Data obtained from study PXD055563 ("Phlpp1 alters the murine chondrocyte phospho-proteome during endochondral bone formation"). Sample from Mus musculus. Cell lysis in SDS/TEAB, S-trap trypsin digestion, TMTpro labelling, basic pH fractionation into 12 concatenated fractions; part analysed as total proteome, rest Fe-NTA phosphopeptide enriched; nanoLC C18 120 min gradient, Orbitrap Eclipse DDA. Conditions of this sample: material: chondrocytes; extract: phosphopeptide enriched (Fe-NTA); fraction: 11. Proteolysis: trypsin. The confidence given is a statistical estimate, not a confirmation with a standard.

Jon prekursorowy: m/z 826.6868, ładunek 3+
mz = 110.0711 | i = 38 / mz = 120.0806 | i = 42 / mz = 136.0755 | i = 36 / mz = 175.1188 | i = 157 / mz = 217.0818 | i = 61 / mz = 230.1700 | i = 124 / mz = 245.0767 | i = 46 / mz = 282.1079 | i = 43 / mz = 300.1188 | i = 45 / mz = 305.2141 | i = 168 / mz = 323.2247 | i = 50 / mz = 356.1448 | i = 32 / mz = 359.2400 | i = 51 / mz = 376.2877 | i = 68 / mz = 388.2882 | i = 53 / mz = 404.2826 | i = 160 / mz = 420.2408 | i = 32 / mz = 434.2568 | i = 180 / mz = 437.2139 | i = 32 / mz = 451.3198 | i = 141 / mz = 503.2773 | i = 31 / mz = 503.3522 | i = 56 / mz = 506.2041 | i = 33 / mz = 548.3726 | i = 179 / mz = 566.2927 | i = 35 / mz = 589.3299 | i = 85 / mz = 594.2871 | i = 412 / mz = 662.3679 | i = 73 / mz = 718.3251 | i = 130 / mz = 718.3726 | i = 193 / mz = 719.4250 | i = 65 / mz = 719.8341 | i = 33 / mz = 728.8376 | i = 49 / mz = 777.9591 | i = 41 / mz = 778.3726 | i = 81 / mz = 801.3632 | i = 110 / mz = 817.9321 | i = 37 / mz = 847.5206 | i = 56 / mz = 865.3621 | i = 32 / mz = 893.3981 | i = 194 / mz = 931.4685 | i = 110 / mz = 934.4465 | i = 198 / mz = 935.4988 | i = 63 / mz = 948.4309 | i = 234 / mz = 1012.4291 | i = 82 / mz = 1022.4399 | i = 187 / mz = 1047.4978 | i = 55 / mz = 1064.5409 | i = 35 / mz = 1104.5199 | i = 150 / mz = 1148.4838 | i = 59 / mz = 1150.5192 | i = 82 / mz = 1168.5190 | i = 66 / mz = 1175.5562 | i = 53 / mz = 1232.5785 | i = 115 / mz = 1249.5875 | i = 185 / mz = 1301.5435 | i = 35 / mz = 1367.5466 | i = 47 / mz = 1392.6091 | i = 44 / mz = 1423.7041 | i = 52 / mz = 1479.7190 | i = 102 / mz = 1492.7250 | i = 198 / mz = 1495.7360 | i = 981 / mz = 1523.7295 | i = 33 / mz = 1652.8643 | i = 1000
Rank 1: [+304.2071]-EC[+57.0215]PSDEC[+57.0215]GAGVFM[+15.9949]GSHFDR (0.99)
Modified residues: a TMTpro tag on the N-terminus, carbamidomethylation on C2, carbamidomethylation on C7 and oxidation on M13 | Calculated mass: 2477.0371 Da | Mass error: +0.6 ppm | Species: Mus musculus | Measured neutral mass: 2477.039 Da
Labelled peaks:
175.1188	y1+
437.2139	y3+
718.3251	y6+
865.3621	y7+
1012.4291	y8+
1168.5190	y10+
434.2568	b1+
594.2871	b2+
778.3726	b4+
893.3981	b5+
1022.4399	b6+
1367.5466	b10+
801.3632	y7-CH4SO+
948.4309	y8-CH4SO+
1047.4978	y9-CH4SO+
1104.5199	y10-CH4SO+
1150.5192	y10-H2O+
1175.5562	y11-CH4SO+
1232.5785	y12-CH4SO+
1392.6091	y13-CH4SO+
566.2927	a2+
282.1079	int PSD-H2O
300.1188	int PSD
110.0711	imm. H
120.0806	imm. F
305.2141	whole tag
Likely co-fragmented peptide: [+304.2071]-VVTDTDETELAR/2 at m/z 826.94, with y3+ 359.2400, b2+ 503.3522, y5+ 589.3299, y6+ 718.3726, b4+ 719.4250, y8+ 934.4465, b6+ 935.4988, b7+ 1064.5409, y11+ 1249.5875